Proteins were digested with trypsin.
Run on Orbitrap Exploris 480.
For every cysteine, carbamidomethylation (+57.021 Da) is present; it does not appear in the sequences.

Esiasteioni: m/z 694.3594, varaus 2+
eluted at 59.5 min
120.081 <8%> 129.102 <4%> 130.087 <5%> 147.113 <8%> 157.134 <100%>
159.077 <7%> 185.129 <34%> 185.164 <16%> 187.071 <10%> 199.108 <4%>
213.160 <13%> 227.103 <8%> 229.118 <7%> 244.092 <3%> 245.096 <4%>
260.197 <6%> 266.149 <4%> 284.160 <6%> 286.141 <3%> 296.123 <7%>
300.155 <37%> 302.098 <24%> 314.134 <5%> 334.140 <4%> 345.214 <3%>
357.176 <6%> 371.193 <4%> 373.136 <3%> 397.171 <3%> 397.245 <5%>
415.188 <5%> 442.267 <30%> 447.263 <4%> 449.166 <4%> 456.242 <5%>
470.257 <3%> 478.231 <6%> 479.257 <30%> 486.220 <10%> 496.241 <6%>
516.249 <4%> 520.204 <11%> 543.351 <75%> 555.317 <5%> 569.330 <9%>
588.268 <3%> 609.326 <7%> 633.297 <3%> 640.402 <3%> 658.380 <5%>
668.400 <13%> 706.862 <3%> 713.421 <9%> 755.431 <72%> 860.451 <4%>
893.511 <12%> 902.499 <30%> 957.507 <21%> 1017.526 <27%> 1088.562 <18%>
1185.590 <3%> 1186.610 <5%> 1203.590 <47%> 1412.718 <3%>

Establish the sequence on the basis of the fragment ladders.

With m/z 694.3594 and charge 2+, the precursor has a neutral mass of 1386.704 Da.

y-ion ladder, read starting at the C-terminus, from H2O plus a proton (19.018):
y1 147.113: +128.095 = K
y2 260.197: +113.084 = L/I
y? 543.351: +283.154 = an unassigned stretch
y? 658.380: +115.029 = D
y? 755.431: +97.051 = P
y? 902.499: +147.068 = F
y? 1017.526: +115.027 = D
y? 1088.562: +71.036 = A
y? 1203.590: +115.028 = D
From the final y ion to the full peptide (MH+): 184.12 = possibly A + L/I

b series, reading in from the N-terminus, initial value a proton (1.007):
b2 185.129: +184.122 = possibly A + L/I
b3 300.155: +115.026 = D
b4 371.193: +71.038 = A
b5 486.220: +115.027 = D

Together the steps give (184.122 Da)DADFPD(283.154 Da)LK, with each open stretch written as its mass. Any L could be I.

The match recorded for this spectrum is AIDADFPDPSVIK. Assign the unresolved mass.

184.122 Da is AI, whose residues add up to 184.121.
283.154 Da is PSV, whose residues add up to 283.153.
Peptide mass: 1386.703 Da (calculated).

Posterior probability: 0.99
Interpreted peaks: 157.134 a2 | 543.351 y5 | 755.431 y7 | 1203.590 y11 | 300.155 b3 | 185.129 b2 | 902.499 y8 | 1017.526 y9 | 302.098 int. DAD | 1088.562 y10 | 185.164 int. VI-CO | 213.160 int. VI | 486.220 b5 | 187.071 int. DA | 147.113 y1 | 120.081 Imm-F | 229.118 int. ID | 609.326 int. PDPSVI | 159.077 int. DA-CO | 284.160 int. PSV | 260.197 y2 | 496.241 int. PDPSV | 397.245 int. PSVI | 658.380 y6 | 130.087 y1-NH3 | 334.140 int. ADF | 371.193 b4 | 449.166 int. DADF | 266.149 int. PSV-H2O | 129.102 y1-H2O | 397.171 int. PDPS | 1185.590 y11-H2O